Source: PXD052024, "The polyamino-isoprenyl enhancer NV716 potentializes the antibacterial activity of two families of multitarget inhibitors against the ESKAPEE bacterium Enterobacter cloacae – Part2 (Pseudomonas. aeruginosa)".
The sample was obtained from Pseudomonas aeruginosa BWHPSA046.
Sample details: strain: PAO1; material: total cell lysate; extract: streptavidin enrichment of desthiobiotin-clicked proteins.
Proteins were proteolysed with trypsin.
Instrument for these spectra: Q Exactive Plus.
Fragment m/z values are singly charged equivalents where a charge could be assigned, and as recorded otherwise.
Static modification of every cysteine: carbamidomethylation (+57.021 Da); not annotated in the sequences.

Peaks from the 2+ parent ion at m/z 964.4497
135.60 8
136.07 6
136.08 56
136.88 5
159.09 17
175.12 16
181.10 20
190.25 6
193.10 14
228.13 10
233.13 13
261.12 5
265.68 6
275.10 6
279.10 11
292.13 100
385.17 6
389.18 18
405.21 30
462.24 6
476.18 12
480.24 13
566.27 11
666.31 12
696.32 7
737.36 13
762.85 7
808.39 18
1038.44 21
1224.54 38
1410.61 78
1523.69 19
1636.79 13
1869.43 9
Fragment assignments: immonium Y at 136.08, b2-NH3 at 275.10, b2 at 292.13, b3 at 405.21, y4-H2O at 462.24, y4 at 480.24, y6 at 666.31, y8 at 808.39, y10 at 1038.44, y12 at 1224.54, y14 at 1410.61, y15 at 1523.69
Ranking: {"YQLLGESVDDAAGEAFDK": "90%"}
Modified residues: none
Theoretical neutral mass: 1926.8847 Da
Precursor mass error: +0.1 ppm
Cleavages seen: 8 of 17
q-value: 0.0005
Protein's organism: Pseudomonas aeruginosa
Measured neutral mass: 1926.885 Da
Residues whose order the peaks leave open: Y1-Q2, G5-E6, S7-V8, G13-E14, A15-K18